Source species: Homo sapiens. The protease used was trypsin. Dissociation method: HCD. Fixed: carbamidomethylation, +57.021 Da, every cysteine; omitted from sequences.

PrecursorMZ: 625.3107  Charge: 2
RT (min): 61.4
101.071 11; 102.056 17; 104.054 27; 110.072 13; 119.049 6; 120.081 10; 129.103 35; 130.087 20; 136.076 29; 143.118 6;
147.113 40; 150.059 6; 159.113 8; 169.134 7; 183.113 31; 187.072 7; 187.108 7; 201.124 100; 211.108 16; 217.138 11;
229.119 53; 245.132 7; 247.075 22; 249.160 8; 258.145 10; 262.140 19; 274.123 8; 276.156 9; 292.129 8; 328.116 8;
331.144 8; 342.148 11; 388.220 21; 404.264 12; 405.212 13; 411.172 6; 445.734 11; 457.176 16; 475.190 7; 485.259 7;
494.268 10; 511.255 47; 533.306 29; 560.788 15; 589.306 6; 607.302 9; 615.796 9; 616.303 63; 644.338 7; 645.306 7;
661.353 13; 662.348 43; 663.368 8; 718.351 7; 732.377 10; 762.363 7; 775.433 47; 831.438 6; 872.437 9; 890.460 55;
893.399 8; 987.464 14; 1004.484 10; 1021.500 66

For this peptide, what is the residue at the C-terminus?
Lysine (K).

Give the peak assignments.
147.113 = y1; 404.264 = y3; 533.306 = y4; 662.348 = y5; 775.433 = y6; 388.220 = y6 2+; 890.460 = y7; 445.734 = y7 2+; 1021.500 = y8; 511.255 = y8 2+; 560.788 = y9 2+; 229.119 = b2; 475.190 = b4; 129.103 = y1-H2O; 130.087 = y1-NH3; 644.338 = y5-H2O; 211.108 = b2-H2O; 342.148 = b3-H2O; 457.176 = b4-H2O; 102.056 = a1; 201.124 = a2; 616.303 = prec-H2O 2+; 247.075 = MD internal; 104.054 = imm. M

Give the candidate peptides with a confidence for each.
EVMDLEERTK - confident

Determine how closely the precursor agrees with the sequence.
The expected m/z is 625.3083, making the error +3.9 ppm.